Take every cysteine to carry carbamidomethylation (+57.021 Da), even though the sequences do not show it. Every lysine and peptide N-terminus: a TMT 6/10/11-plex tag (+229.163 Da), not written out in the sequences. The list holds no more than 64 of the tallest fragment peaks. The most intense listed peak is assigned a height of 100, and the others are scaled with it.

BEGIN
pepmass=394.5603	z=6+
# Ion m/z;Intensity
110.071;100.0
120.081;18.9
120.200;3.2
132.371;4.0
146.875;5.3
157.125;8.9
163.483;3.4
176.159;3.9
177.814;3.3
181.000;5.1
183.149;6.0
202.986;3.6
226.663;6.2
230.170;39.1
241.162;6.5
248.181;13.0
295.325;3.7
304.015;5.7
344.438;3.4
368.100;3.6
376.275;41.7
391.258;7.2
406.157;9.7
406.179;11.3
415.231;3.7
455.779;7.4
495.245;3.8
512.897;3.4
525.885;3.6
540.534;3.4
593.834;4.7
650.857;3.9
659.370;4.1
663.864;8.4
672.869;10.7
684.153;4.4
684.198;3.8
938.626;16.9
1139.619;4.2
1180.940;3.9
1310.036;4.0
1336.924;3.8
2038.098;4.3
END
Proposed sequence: KGHEFEGTHHPLGTK
Posterior probability: 90%
Mods: only the fixed ones
Formula: C98[13C]12H171N26[15N]3O28
Mass error: +0.8 ppm
Matched intensity: 58%
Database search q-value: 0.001
Organism: Homo sapiens
Assigned peaks:
110.071 → imm. H
376.275 → y(1)
230.170 → intact tag
120.081 → imm. F
672.869 → b(8)++
663.864 → b(8)-H2O++
455.779 → b(4)++
391.258 → b(3)++
593.834 → b(6)++
415.231 → b(7)+++

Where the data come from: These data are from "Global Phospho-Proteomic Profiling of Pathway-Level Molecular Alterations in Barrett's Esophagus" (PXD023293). The sample analysed here came from Homo sapiens. Digested with trypsin. Mass spectrometer: Q Exactive HF-X. The peak lists were processed by MaxQuant, which moves fragments of known charge to their 1+ m/z.